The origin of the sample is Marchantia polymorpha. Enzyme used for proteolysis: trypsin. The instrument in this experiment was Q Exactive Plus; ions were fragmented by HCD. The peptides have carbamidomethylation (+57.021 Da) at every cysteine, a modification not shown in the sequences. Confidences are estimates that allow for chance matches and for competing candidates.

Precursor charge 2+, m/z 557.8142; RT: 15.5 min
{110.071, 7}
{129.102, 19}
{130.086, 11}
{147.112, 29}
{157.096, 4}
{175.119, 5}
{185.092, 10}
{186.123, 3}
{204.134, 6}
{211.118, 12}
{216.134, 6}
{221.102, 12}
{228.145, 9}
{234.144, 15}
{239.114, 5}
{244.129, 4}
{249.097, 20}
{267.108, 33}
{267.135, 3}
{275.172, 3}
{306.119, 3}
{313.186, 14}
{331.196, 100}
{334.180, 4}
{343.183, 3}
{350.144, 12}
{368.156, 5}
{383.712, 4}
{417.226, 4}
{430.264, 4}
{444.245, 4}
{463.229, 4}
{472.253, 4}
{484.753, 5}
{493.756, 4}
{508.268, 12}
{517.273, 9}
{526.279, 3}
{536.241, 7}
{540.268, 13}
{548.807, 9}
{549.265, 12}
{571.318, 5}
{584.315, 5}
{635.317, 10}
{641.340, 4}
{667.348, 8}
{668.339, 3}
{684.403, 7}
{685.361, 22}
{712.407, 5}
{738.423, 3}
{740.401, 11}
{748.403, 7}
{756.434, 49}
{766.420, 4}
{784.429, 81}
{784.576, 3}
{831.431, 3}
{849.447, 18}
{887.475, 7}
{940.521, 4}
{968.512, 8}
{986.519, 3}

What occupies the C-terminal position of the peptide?
Lysine, symbol K.

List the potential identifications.
* ARPTSATVPSK (near certain, 99%)

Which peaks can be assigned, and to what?
129.102: y1-H2O, 130.086: y1-NH3, 147.112: y1, 157.096: internal-PS-CO, 185.092: internal-PS, 211.118: b2-NH3, 216.134: y2-H2O, 228.145: b2, 234.144: y2, 313.186: y3-H2O, 331.196: y3, 334.180: b7-H2O^2, 343.183: b7^2, 383.712: b8-H2O^2, 430.264: y4, 444.245: y9^2, 548.807: precursor-H2O^2, 584.315: b6, 667.348: b7-H2O, 668.339: b7-NH3, 685.361: b7, 756.434: a8, 766.420: b8-H2O, 784.429: b8, 887.475: y9, 940.521: a10, 968.512: b10
Looks chimeric with: EHTLVNM(+15.99)AGK/2 at m/z 558.28, with 204.134: y2, 267.108: b2, 275.172: y3, 368.156: b3, 635.317: y6, 748.403: y7, 849.447: y8